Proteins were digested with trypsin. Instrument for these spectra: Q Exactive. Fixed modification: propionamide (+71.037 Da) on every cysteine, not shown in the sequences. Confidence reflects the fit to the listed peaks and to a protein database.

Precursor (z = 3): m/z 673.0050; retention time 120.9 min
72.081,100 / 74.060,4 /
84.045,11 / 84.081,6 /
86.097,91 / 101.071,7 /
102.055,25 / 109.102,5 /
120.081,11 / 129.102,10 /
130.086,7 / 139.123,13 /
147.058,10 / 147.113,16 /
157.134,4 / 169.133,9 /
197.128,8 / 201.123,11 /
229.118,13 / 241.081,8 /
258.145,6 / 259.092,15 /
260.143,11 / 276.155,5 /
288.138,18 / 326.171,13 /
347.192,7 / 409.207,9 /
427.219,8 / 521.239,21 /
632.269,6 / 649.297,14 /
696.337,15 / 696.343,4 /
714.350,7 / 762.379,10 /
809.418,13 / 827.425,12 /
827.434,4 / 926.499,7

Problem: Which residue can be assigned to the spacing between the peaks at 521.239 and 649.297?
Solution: The gap amounts to 128.058; the matching residue is glutamine (Q) at residue mass 128.059.

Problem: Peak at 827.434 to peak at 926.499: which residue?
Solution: The two peaks differ by 99.065; this matches valine (V), residue mass 99.068.

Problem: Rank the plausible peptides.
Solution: ICPVETLVEEAIQCAEK [0.99]

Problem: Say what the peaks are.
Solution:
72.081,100 Imm-V / 74.060,4 y1++ /
84.045,11 Imm-E-H2O / 84.081,6 Imm-K-NH3 /
86.097,91 Imm-L/I / 101.071,7 Imm-Q /
102.055,25 Imm-E / 109.102,5 none /
120.081,11 none / 129.102,10 y1-H2O+ /
130.086,7 y1-NH3+ / 139.123,13 none /
147.058,10 none / 147.113,16 y1+ /
157.134,4 none / 169.133,9 internal-PV-CO /
197.128,8 internal-PV / 201.123,11 internal-VE-CO /
229.118,13 internal-VE / 241.081,8 internal-EE-H2O /
258.145,6 y2-H2O+ / 259.092,15 internal-EE /
260.143,11 a2+ / 276.155,5 y2+ /
288.138,18 b2+ / 326.171,13 internal-PVE /
347.192,7 y3+ / 409.207,9 none /
427.219,8 internal-PVET / 521.239,21 y4+ /
632.269,6 y5-NH3+ / 649.297,14 y5+ /
696.337,15 b6-H2O+ / 696.343,4 none /
714.350,7 b6+ / 762.379,10 y6+ /
809.418,13 b7-H2O+ / 827.425,12 none /
827.434,4 b7+ / 926.499,7 b8+

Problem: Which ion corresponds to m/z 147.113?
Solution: At m/z 147.113 the ion is y1+, which denotes the last residue (K), charge 1+.

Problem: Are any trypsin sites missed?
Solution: Zero missed sites.

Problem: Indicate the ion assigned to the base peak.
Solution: That's Imm-V at m/z 72.081, in other words the immonium ion of valine.